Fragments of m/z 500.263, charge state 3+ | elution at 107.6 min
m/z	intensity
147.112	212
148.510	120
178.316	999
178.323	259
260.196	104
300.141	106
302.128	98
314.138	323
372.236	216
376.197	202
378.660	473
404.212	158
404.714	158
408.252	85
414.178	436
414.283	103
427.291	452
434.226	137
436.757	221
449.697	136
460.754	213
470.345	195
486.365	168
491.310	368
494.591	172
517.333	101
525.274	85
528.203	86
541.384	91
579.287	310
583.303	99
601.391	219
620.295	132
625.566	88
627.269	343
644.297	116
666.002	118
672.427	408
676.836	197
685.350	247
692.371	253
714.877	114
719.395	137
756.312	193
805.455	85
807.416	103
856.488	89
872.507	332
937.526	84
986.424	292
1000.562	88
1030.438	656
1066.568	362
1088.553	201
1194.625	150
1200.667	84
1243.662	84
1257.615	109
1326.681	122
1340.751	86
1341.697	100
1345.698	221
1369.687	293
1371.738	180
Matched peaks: y1 (147.112); y2 (260.196); y4 (486.365); y5 (601.391); y6 (672.427); y7++ (372.236); y8 (872.507); y8++ (436.757); z4 (470.345); z8 (856.488); z12 (1345.698); b4 (528.203); b5 (627.269); b5++ (314.138); b6 (756.312); b6++ (378.660); b7++ (414.178); b8++ (449.697); b11++ (620.295); b12++ (676.836); c2 (302.128); c5 (644.297); c9 (1030.438); c12 (1369.687); c12++ (685.350); p-NH3+++ (494.591)
Proposed peptide: HM(+15.99)GWVEAADLIIK
Probability correct: 99%
Chemical formula: C68H107N17O19S | Monoisotopic mass: 1497.7650 Da | Cleavages seen: 10 of 12 | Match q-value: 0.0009 | Residues whose order the peaks leave open: G3-W4

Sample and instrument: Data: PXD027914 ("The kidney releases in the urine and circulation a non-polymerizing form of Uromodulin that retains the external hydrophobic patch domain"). Sample details: organism: Homo sapiens; method: Orbitrap Fusion Lumos, trypsin digest, EThcD. The digesting enzyme was trypsin. Fragmentation used: EThcD.